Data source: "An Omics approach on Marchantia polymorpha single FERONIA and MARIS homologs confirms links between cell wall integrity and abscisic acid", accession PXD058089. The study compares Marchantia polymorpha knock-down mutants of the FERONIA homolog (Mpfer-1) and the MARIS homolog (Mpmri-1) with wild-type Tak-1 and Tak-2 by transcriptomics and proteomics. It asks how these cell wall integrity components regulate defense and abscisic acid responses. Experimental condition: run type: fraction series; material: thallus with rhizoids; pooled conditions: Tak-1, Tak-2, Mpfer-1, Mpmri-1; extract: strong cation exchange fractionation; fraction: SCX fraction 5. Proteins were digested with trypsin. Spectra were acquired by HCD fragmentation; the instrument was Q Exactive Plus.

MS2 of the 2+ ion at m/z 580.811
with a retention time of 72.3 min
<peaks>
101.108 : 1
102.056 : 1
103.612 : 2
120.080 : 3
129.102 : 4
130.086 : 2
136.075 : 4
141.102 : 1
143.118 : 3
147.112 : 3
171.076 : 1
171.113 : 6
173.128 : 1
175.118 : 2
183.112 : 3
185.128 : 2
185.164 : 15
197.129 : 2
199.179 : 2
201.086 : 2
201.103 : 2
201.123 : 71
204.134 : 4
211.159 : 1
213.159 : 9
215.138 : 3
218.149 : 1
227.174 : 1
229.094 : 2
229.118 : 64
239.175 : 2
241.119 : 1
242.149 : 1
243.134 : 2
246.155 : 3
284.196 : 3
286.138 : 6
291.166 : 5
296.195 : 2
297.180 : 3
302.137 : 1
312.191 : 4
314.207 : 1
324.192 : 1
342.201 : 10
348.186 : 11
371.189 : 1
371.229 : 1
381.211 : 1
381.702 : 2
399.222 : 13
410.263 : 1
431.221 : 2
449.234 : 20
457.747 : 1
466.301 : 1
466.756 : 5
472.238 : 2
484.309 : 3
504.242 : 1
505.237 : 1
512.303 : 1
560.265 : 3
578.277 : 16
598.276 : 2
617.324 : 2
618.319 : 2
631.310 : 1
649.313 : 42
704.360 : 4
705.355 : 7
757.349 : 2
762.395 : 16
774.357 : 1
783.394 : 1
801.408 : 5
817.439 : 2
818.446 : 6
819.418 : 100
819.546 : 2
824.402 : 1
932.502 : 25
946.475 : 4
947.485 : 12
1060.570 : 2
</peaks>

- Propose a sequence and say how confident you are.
  DLIGLAETGSGK
Probability correct: 99%

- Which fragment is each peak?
  y9 819.418, a2 201.123, b2 229.118, y7 649.313, y10 932.502, y5 449.234, y8 762.395, y6 578.277, b4 399.222, y4 348.186, b3 342.201, internal-IG 171.113, y3 291.166, y9-18 801.408, y10^2 466.756, y2 204.134, y1-18 129.102, y6-18 560.265, y1 147.112, internal-LIG 284.196, internal-IG-28 143.118, a5 484.309, y1-17 130.086, y8^2 381.702, internal-LI-28 199.179, y5-18 431.221, internal-LA 185.128, internal-AE 201.086, a4 371.229, a3 314.207, b4-18 381.211, internal-GLAE 371.189, y10-18^2 457.747, internal-GLA 242.149, Imm-E 102.056, b5 512.303, b3-18 324.192, internal-LI 227.174, Imm-K 101.108

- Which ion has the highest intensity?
  m/z 819.418 is y9: the last 9 residues (GLAETGSGK), charge 1+.

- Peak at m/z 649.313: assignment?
  Peak m/z 649.313 -> y7: the last 7 residues (AETGSGK), charge 1+.

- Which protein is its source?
  RNA helicase (AXG93_1440s1000, A0A176W1V5), residues 260 to 271 (not unique: other genes encoding it, 2).